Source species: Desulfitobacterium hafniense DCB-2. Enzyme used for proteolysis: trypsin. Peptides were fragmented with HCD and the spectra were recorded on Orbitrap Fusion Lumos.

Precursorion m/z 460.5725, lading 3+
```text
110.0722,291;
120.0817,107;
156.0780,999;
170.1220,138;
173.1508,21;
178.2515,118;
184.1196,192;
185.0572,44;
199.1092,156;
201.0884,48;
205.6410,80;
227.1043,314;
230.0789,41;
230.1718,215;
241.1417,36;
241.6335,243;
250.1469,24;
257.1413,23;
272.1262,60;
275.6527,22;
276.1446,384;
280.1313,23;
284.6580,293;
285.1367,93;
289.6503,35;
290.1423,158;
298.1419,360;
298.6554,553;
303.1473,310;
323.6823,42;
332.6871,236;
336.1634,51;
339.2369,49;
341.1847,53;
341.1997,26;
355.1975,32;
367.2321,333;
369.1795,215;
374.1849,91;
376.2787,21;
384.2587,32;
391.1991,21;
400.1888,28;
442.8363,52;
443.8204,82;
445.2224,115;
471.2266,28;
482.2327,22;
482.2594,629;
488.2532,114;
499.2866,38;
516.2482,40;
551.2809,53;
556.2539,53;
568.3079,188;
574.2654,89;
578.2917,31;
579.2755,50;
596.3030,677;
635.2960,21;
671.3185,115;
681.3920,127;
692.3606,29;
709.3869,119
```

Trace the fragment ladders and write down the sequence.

The uncharged mass of the precursor at m/z 460.5725 (3+) is 1378.696 Da.

y series, C-terminal residue first, counted from water plus a proton (19.018):
y1 156.0780: +137.0602 = H
y2 303.1473: +147.0693 = F
y3 374.1849: +71.0376 = A
y4 445.2224: +71.0375 = A
y5 574.2654: +129.0430 = E
y6 671.3185: +97.0531 = P
Last y -> MH+ (whole peptide): 708.38 = an unread stretch

Reading from the N-terminal end, the b series starts at a proton (1.007):
b1 367.2321: +366.2248 = H with the terminal +229.16
b2 482.2594: +115.0273 = D
b3 596.3030: +114.0436 = N
b4 709.3869: +113.0839 = L/I

matched_peptide = (+229.16)-HDNLPEAAFH; calculated_mass = 1378.683 Da. The ladders do not distinguish L from I.

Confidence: confident, 99%
Peak assignments: 110.07 Imm-H, 120.08 Imm-F, 156.08 y1, 184.12 b1^2, 199.11 internal PE-CO, 201.09 internal EA, 227.10 internal PE, 230.08 internal DN, 230.17 whole tag, 241.63 b2^2, 272.13 internal EAA, 280.13 internal PEA-H2O, 285.14 y2-H2O, 289.65 b3-H2O^2, 290.14 b3-NH3^2, 298.14 internal PEA, 298.66 b3^2, 303.15 y2, 336.16 y6^2, 339.24 a1, 355.20 b4^2, 367.23 b1, 369.18 internal PEAA, 374.18 y3, 445.22 y4, 482.26 b2, 516.25 internal PEAAF, 556.25 y5-H2O, 568.31 a3, 574.27 y5, 578.29 b3-H2O, 579.28 b3-NH3, 596.30 b3, 671.32 y6, 681.39 a4, 692.36 b4-NH3, 709.39 b4